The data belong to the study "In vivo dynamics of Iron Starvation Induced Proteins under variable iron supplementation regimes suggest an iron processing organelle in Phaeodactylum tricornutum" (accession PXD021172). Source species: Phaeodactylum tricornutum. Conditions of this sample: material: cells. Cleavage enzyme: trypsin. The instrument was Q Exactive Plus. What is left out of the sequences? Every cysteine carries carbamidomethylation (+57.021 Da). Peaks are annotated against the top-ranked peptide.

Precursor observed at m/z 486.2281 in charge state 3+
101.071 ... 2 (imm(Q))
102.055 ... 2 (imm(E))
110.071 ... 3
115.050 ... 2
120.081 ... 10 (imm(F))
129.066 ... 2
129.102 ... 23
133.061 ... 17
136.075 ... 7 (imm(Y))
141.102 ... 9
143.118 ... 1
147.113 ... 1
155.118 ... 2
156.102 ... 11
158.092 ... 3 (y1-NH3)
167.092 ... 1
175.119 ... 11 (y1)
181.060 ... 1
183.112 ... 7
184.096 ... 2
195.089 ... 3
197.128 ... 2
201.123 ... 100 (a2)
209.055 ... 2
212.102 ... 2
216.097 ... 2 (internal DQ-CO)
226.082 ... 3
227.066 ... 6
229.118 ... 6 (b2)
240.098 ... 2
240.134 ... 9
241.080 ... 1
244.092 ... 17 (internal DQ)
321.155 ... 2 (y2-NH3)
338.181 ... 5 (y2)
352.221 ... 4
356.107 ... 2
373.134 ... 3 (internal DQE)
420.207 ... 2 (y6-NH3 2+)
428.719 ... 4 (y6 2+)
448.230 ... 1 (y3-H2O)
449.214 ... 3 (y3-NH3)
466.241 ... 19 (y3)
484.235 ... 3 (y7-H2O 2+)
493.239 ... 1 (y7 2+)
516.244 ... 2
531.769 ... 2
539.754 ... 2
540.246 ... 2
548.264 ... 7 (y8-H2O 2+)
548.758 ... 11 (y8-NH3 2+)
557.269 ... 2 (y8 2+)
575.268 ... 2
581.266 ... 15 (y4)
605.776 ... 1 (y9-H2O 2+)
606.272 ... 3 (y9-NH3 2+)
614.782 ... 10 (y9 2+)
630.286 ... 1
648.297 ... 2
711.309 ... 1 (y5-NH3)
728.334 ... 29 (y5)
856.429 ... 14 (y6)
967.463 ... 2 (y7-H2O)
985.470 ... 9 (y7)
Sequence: DIDQEKFDQYR
Confidence: 0.99
Modifications: none | Theoretical neutral mass: 1455.6630 Da | Matched intensity: 70% | Bonds covered: 9 of 10 | Protein match: Protein fucoxanthin chlorophyll a/c protein (PTTT1_LOCUS22645, A0A8J9S671) | Precursor neutral mass: 1455.662 Da